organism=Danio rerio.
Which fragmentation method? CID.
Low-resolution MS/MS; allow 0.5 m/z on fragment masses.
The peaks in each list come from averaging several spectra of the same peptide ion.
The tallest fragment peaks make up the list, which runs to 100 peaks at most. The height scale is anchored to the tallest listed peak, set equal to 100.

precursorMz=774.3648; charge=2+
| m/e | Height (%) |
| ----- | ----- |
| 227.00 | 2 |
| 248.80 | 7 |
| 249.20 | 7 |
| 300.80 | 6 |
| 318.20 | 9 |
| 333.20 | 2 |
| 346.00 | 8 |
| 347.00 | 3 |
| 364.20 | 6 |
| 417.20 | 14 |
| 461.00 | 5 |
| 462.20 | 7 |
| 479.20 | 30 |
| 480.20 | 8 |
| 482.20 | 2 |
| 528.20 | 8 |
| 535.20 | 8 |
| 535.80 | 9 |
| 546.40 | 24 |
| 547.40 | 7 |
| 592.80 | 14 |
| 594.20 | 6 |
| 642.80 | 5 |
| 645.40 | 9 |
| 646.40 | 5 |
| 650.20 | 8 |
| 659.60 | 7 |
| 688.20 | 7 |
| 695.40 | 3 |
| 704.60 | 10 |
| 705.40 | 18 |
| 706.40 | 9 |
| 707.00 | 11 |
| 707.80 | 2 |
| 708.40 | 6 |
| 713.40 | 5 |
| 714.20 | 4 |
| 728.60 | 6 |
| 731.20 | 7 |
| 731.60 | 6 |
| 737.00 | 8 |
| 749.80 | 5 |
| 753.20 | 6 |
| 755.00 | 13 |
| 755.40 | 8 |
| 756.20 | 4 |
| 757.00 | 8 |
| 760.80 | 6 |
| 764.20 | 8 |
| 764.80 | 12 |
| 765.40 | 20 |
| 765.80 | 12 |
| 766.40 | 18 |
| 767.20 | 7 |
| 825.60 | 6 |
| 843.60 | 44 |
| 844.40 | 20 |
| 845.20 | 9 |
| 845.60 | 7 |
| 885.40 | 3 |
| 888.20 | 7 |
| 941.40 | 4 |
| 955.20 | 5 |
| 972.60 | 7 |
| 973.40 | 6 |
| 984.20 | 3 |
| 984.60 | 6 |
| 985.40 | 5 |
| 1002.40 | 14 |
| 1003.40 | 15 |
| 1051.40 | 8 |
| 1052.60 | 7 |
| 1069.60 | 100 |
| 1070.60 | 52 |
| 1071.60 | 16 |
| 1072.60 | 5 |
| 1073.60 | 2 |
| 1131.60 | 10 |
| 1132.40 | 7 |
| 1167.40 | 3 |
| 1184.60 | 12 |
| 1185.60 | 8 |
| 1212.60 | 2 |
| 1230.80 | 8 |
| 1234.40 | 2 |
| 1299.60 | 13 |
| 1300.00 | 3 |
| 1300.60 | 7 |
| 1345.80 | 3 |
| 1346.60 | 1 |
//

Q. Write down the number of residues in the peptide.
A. 14 amino acid residues.

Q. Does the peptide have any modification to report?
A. None to report.

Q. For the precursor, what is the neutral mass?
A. The value is 1546.715 Da, the product of (m/z − 1.00728) and 2.

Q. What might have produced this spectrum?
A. FTDDPEPTVEVNGK (confidence 0.99)

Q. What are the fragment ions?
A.
318.20 y3
417.20 y4
546.40 y5
645.40 y6
843.60 y8
972.60 y9
1069.60 y10
535.20 y10 2+
1184.60 y11
592.80 y11 2+
1299.60 y12
249.20 b2
364.20 b3
479.20 b4
705.40 b6
1002.40 b9
1131.60 b10
528.20 y5-H2O
825.60 y8-H2O
346.00 b3-H2O
885.40 b8-H2O
984.60 b9-H2O
1212.60 b11-H2O
765.40 precursor-H2O 2+
480.20 b4 isotope
547.40 y5 isotope
646.40 y6 isotope
706.40 b6 isotope
844.40 y8 isotope
985.40 b9-H2O isotope
1070.60 y10 isotope
1132.40 b10 isotope
1185.60 y11 isotope

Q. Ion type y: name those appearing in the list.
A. y3, y4, y5, y6, y8, y9, y10, y11 and y12.